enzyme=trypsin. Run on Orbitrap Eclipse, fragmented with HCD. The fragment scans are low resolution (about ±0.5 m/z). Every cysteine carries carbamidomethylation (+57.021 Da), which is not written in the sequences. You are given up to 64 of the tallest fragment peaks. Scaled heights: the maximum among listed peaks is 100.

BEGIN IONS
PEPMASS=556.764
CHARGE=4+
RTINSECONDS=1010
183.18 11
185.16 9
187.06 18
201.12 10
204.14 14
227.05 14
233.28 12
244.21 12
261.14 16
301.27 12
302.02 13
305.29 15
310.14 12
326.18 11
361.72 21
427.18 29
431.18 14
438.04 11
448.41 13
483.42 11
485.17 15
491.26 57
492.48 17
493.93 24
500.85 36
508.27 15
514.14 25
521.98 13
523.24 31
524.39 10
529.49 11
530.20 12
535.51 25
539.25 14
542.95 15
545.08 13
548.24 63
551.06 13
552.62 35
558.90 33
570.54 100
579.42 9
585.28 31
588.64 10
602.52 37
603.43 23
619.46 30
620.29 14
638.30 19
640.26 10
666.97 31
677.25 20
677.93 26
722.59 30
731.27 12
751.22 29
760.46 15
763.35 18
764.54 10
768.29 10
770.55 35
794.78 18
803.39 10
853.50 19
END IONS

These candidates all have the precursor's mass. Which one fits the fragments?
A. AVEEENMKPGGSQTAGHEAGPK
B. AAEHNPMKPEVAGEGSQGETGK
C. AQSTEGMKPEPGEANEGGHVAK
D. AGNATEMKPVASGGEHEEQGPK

B
Matched b and y fragment ions: 9 for A, 16 for B, 5 for C and 5 for D.

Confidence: 0.99
Ion assignments: 204.14 (y2), 244.21 (a3), 305.29 (y3), 491.26 (y5), 523.24 (b5), 524.39 (b5 M+1), 552.62 (parent-H2O++++), 619.46 (y6), 638.30 (b12++), 666.97 (b13++), 731.27 (b14++), 763.35 (y8), 764.54 (y8 M+1)